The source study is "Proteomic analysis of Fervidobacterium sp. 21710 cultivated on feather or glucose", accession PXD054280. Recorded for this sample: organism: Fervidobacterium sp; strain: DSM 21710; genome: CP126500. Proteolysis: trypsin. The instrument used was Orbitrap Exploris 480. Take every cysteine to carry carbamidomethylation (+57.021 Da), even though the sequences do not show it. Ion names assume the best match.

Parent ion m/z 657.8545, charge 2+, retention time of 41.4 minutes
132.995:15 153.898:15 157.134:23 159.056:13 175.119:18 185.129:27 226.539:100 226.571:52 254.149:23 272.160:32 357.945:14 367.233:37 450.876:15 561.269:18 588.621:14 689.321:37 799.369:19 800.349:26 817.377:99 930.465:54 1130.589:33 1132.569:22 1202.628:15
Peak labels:
175.119 → y(1)
561.269 → y(4)
689.321 → y(5)
817.377 → y(6)
930.465 → y(7)
1130.589 → y(9)
185.129 → b(2)
272.160 → b(3)
799.369 → y(6)-H2O
800.349 → y(6)-NH3
254.149 → b(3)-H2O
367.233 → b(4)-H2O
157.134 → a(2)
Peptide: LASLIQQEEQR
Probability correct: 99%
Could also be: n/a
Molecular formula: C55H95N17O20
Precursor error: +0.4 ppm
Bond coverage: 7 of 10
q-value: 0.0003
Neutral mass: 1313.694 Da